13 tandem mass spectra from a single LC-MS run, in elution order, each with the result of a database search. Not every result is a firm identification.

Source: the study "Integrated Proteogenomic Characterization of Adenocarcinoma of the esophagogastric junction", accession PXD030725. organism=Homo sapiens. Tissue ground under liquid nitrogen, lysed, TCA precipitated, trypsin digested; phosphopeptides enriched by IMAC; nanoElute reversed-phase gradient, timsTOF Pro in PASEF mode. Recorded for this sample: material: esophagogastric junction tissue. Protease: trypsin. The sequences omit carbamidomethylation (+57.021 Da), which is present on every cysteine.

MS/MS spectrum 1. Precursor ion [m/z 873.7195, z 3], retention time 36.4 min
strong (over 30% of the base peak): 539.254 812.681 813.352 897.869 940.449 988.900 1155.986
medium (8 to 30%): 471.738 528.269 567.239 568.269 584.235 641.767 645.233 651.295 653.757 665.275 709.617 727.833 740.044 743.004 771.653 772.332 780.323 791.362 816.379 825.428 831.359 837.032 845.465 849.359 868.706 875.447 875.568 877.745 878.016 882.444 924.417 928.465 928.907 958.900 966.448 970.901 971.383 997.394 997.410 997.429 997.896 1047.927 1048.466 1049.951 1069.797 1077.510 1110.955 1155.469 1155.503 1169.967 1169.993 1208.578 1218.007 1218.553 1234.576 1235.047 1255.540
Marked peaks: y6 = 825.428, y7 +D = 940.449, y8 +H = 1077.510, y8^2 = 539.254, y17^2 = 1110.955, y19^2 +VD = 1218.007, b5 = 528.269, b8 +VHC = 924.417, b15^2 = 897.869, b19^2 = 1155.503, b11-17^2 = 641.767, b14-18^2 = 831.359
Top hit: IAVDEVHCCSQWGHDFRPDYK
Estimated confidence: good, 90%
Alternative assignments: none
Modified residues: only the fixed ones; Backbone bonds with an ion: 8 of 20; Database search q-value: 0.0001; Precursor neutral mass: 2618.137 Da

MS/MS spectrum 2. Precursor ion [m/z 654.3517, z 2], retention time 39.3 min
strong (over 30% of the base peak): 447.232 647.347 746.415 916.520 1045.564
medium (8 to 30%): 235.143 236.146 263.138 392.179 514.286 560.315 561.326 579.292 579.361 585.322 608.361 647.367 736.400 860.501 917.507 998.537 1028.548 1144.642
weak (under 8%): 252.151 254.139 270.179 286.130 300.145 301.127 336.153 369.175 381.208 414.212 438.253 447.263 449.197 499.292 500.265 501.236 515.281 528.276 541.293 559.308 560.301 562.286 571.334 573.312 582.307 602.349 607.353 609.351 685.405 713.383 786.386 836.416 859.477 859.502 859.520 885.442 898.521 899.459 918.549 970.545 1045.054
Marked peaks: y3 +HYK = 447.232, y4 +L = 560.315, y5 +S = 647.347, y6 +V = 746.415, y7 +I = 859.502, y8 +G = 916.520, y9 +E = 1045.564, y10 +V = 1144.642, b2 +YV = 263.138, b3 +E = 392.179, b4 +G = 449.197, b5 +I = 562.286, b9 = 998.537, y8-18 = 898.521, y9-17 = 1028.548, y9-18^2 = 514.286, a2 = 235.143, int(GIV) = 270.179, int(HY) = 301.127, int(LHY) = 414.212
Top hit: YVEGIVSLHYK
Estimated confidence: firm, 99%
Alternative assignments: none
Modified residues: none; Backbone bonds with an ion: 9 of 10; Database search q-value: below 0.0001; Precursor neutral mass: 1306.689 Da

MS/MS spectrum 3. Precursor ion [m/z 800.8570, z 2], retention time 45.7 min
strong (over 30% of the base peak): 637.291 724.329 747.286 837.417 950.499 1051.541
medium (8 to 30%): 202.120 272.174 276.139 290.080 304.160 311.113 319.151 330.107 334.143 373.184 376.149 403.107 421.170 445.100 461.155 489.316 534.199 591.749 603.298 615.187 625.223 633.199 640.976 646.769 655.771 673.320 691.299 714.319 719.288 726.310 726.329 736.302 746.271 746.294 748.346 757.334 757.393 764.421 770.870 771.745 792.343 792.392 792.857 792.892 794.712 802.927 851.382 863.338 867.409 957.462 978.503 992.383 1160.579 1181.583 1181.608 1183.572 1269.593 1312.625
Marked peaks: y6 = 637.291, y7 +S = 724.329, y8 +L = 837.417, y9 +L = 950.499, y10 +T = 1051.541, b2 +EC = 290.080, b3-18 = 403.107, b5-18 = 633.199, b6-18 = 746.294, precursor-17^2 = 792.343
Top hit: ECMETLLSSNASMK
Estimated confidence: good, 90%
Alternative assignments: none
Modified residues: only the fixed ones; Backbone bonds with an ion: 6 of 13; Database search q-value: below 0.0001; Precursor neutral mass: 1599.699 Da

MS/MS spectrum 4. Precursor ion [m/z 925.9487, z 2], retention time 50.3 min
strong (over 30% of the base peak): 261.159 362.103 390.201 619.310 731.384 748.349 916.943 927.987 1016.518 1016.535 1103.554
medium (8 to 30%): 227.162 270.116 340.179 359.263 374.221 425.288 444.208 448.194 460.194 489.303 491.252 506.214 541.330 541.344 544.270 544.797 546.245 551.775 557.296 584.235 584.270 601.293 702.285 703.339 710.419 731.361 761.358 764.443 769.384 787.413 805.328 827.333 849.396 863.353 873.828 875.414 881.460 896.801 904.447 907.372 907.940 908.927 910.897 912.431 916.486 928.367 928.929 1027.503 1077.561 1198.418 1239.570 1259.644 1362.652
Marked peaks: y3 +LVK = 359.263, y6 +NEE = 731.384, y9 +GDL = 1016.518, y10 +S = 1103.554, y13^2 +TQE = 731.361, b2 +LF = 261.159, b3 +E = 390.201, b4 +T = 491.252, b5 +Q = 619.310, b6 +E = 748.349, b5-18 = 601.293, precursor-18^2 = 916.943
Top hit: LFETQESGDLNEELVK
Estimated confidence: firm, 99%
Alternative assignments: none
Modified residues: none; Backbone bonds with an ion: 8 of 15; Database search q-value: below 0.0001; Precursor neutral mass: 1849.883 Da

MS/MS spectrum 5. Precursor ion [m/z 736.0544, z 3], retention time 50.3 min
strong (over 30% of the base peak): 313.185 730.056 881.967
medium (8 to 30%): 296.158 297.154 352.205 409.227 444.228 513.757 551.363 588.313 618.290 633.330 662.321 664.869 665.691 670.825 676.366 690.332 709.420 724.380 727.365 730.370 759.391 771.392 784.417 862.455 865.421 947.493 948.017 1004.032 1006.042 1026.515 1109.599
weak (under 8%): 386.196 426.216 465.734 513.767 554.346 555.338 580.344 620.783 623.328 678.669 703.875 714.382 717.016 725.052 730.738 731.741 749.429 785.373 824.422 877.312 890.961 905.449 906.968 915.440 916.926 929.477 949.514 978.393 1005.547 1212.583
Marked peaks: y3 +PHR = 409.227, y7 = 771.392, y9 +SA = 929.477, y10 +P = 1026.515, y10^2 = 513.767, y12 +DA = 1212.583, y13^2 +Q = 670.825, y14^2 +L = 727.365, y17^2 +PVI = 881.967, y18^2 +M = 947.493, y19^2 +L = 1004.032, b3 +QAL = 313.185, b4 +M = 444.228, b10 = 1109.599, y13-17^2 = 662.321, b3-17 = 296.158, b4-18 = 426.216, b6-17 = 623.328, b18-17^2 = 890.961, precursor-18^3 = 730.056, precursor-17^3 = 730.370
Top hit: QALMPVILQDAPSAPGHAPHR
Estimated confidence: firm, 99%
Alternative assignments: none
Modified residues: none; Backbone bonds with an ion: 11 of 20; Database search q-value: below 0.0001; Precursor neutral mass: 2205.141 Da

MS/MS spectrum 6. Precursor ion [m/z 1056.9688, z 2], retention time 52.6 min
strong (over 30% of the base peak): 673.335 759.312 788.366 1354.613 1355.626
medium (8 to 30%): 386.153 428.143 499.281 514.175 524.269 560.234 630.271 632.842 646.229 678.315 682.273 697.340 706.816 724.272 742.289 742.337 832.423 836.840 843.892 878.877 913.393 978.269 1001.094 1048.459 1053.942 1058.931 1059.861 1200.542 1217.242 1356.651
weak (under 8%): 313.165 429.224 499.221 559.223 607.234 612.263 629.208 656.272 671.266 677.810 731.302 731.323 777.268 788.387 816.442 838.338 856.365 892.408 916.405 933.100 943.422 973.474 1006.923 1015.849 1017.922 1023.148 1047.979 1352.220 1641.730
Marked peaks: y6 = 673.335, y7 +D = 788.366, y10 +PWE = 1200.542, y12 +PG = 1354.613, y12^2 = 677.810, y13^2 +E = 742.337, y15 +SA = 1641.730, b6 = 630.271, b7 +E = 759.312, b8 +P = 856.365, b9 +G = 913.393, b6-18 = 612.263, b7-17 = 742.289, a7 = 731.323, precursor-17^2 = 1048.459, y12^2+i = 678.315, y12+i = 1355.626
Top hit: LDENSAEPGPWEDPGTGWR
Estimated confidence: good, 90%
Alternative assignments: none
Modified residues: none; Backbone bonds with an ion: 7 of 18; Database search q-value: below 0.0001; Precursor neutral mass: 2111.923 Da

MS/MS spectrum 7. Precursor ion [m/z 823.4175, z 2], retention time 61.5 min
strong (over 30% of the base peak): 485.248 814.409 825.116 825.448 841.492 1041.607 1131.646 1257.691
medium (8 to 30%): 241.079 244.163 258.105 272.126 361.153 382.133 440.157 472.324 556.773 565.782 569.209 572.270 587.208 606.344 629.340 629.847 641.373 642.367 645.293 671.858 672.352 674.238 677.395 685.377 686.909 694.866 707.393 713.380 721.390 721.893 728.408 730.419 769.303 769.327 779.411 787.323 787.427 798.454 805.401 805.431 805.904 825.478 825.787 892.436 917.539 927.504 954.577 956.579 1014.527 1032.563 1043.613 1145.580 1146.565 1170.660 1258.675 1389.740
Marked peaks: y2 +PK = 244.163, y5 +FHI = 641.373, y6 +S = 728.408, y7 +L = 841.492, y8 +I = 954.577, y9 +S = 1041.607, y10 +E = 1170.660, y11 +S = 1257.691, y11^2 = 629.340, y12^2 +M = 694.866, b2 +EQ = 258.105, b11^2 = 645.293, b2-17 = 241.079, b5-18 = 587.208, b6-18 = 674.238, b7-18 = 787.323, a3 = 361.153, precursor-18^2 = 814.409, int(LSFH) = 485.248, y11^2+i = 629.847
Top hit: EQMSESILSFHIPK
Estimated confidence: firm, 99%
Alternative assignments: none
Modified residues: none; Backbone bonds with an ion: 10 of 13; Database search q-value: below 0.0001; Precursor neutral mass: 1644.820 Da

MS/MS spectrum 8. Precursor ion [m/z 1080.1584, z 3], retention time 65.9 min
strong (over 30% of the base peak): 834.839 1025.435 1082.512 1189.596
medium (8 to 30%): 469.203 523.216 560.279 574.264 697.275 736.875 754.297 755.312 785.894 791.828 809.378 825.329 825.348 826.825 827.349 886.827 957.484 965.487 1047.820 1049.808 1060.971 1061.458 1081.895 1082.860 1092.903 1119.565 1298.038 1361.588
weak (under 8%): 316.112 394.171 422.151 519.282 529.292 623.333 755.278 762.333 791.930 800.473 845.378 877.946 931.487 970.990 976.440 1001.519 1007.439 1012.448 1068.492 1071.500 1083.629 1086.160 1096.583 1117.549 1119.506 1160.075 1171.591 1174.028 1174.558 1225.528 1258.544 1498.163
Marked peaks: y3 +SCK = 394.171, y4 +E = 523.216, y6 +SS = 697.275, y7 +G = 754.297, y8 +A = 825.348, y10 +EA = 1025.435, y16^2 = 834.839, y21^2 = 1060.971, y23^2 +LL = 1174.028, b11 = 1189.596, b11-18 = 1171.591
Top hit: ITGECPFSLLAPGQVPNESSEEAAGSSESCK
Estimated confidence: good, 90%
Alternative assignments: none
Modified residues: only the fixed ones; Backbone bonds with an ion: 10 of 30; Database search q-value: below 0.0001; Precursor neutral mass: 3237.453 Da

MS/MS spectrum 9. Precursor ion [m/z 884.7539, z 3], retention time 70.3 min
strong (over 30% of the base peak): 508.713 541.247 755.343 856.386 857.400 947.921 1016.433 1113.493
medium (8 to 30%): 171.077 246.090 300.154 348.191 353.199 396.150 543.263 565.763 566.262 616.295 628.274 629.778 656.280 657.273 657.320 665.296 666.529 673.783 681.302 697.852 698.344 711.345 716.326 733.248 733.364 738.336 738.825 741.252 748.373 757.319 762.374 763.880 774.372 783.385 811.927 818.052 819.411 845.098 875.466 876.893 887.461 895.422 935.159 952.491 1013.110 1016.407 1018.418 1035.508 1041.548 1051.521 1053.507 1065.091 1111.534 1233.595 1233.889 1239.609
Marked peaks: y4 = 541.247, y5 +D = 656.280, y6 +V = 755.343, y7 +T = 856.386, y8 +C = 1016.433, y8^2 = 508.713, y10^2 +EI = 629.778, y16^2 = 947.921, y19^2 +MSL = 1113.493, y21^3 +LL = 818.052, b13^2 = 697.852, b14^2 +E = 762.374, y6-17 = 738.336, int(GEI) = 300.154
Top hit: AELLMSLHDLDVGEICTVDPCHK
Estimated confidence: good, 90%
Alternative assignments: none
Modified residues: only the fixed ones; Backbone bonds with an ion: 10 of 22; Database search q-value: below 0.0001; Precursor neutral mass: 2651.240 Da

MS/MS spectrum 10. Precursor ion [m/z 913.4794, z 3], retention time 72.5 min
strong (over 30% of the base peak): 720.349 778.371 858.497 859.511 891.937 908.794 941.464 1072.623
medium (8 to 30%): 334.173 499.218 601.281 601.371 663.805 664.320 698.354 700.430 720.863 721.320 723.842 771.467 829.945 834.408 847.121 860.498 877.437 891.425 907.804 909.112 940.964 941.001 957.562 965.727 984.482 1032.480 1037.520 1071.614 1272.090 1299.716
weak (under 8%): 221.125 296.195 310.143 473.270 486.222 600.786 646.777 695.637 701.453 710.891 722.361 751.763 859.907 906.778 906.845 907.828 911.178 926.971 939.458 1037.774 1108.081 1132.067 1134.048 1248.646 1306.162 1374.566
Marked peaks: y6 = 700.430, y7 +A = 771.467, y8 +S = 858.497, y9 +V = 957.562, y10 +N = 1071.614, y12 +DL = 1299.716, b3 +IGY = 334.173, b11^2 = 663.805, b12^2 +L = 720.349, b14^2 +DL = 834.408, b15^2 +N = 891.425, b16^2 +V = 940.964, b17^2 +S = 984.482, b20^2 +AVE = 1134.048, precursor-17^3 = 907.804
Top hit: IGYFSQHHVEQLDLNVSAVELLAR
Estimated confidence: good, 90%
Alternative assignments: none
Modified residues: none; Backbone bonds with an ion: 9 of 23; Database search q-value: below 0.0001; Precursor neutral mass: 2737.416 Da

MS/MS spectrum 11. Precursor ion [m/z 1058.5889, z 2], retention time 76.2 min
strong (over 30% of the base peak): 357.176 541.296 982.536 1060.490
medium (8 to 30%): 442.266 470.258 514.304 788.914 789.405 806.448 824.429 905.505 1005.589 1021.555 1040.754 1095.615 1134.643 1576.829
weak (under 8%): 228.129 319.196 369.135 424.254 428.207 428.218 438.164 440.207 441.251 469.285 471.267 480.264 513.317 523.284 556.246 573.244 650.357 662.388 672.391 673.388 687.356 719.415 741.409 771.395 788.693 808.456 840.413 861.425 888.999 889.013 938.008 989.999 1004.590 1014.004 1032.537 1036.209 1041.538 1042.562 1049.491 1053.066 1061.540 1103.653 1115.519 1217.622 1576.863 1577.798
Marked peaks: y9 = 982.536, y10 +L = 1095.615, b6 = 672.391, b9 +YSV = 1021.555, b10 +L = 1134.643, y7-17 = 771.395, b4-18 = 428.218, b5-18 = 541.296
Top hit: KTDTLLYSVLPPSVANELR
Estimated confidence: tentative, 60%
Alternative assignments: none
Precursor neutral mass: 2115.163 Da
Another precursor seems to contribute: EINLAPDSSSVVVSGLMVATK [z=2] - y3 = 319.196, b3 = 357.176, b4 = 470.258, y6 = 662.388, y7 = 719.415, y8 = 806.448, b8 = 840.413, y11 = 1103.653, y16 = 1576.829

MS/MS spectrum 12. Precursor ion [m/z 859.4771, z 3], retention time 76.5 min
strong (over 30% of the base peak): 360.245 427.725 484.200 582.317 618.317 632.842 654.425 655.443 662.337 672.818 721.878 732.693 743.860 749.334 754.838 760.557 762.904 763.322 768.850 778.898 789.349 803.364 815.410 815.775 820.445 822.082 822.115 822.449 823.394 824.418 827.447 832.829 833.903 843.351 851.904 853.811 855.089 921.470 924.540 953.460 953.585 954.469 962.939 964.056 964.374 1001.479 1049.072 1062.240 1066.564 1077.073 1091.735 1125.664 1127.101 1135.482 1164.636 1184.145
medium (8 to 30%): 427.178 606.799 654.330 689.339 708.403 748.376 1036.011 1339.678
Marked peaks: y10 = 1066.564, y11^2 +P = 582.317, y12^2 +T = 632.842, y14^2 +PY = 762.904, y21^2 = 1127.101, b9 = 924.540, precursor-17^3 = 853.811
Top hit: LPITGTEIVKPYTPVSGSLLSEFK
Estimated confidence: good, 90%
Alternative assignments: none
Modified residues: none; Backbone bonds with an ion: 6 of 23; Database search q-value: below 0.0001; Precursor neutral mass: 2575.409 Da

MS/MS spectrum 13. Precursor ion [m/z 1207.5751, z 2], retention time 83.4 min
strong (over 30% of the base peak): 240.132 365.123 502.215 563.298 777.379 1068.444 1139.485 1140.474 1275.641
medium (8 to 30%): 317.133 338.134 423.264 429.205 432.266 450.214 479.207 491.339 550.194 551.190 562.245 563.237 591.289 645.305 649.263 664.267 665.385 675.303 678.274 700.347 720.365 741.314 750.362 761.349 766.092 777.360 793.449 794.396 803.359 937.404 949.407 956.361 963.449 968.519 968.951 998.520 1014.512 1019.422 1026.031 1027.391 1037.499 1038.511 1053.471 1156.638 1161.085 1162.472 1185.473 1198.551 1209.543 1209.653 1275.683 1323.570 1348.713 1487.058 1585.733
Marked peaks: y3 +LYK = 423.264, y5 +EL = 665.385, y7 +GA = 793.449, y12 = 1275.641, y17^2 = 968.951, b3 +CGF = 365.123, b5 +LL = 591.289, b6 +W = 777.379, b7 +C = 937.404, b8 +M = 1068.444, b9 +A = 1139.485, b11 +PS = 1323.570, a5 = 563.298, precursor-18^2 = 1198.551
Top hit: CGFLLWCMAPSPSNGAELLYK
Estimated confidence: firm, 99%
Alternative assignments: none
Modified residues: only the fixed ones; Backbone bonds with an ion: 11 of 20; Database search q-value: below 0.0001; Precursor neutral mass: 2413.136 Da